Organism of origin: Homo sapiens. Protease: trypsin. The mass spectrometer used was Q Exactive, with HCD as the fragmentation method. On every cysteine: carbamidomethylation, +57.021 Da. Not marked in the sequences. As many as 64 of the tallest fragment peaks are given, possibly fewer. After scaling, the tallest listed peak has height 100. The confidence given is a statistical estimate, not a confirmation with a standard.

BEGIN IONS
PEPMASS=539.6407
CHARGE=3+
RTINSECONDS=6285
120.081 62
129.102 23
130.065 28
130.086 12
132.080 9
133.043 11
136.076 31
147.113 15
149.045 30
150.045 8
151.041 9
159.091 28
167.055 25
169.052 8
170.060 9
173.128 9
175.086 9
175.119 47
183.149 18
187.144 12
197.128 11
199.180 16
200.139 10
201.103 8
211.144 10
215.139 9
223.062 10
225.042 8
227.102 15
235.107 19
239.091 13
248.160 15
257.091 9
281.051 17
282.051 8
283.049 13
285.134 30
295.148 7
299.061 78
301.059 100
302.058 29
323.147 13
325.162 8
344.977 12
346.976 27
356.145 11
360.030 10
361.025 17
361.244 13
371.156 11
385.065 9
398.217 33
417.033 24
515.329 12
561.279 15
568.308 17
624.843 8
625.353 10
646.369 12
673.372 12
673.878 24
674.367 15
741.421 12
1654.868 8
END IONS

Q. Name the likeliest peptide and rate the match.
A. FHLYLVPSDALLTK (0.99)

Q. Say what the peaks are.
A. 120.081: imm(F); 129.102: y1-18; 130.086: y1-17; 136.076: imm(Y); 147.113: y1; 248.160: y2; 285.134: b2; 361.244: y3; 371.156: int PSDA; 398.217: b3; 561.279: b4; 646.369: a5; 674.367: b5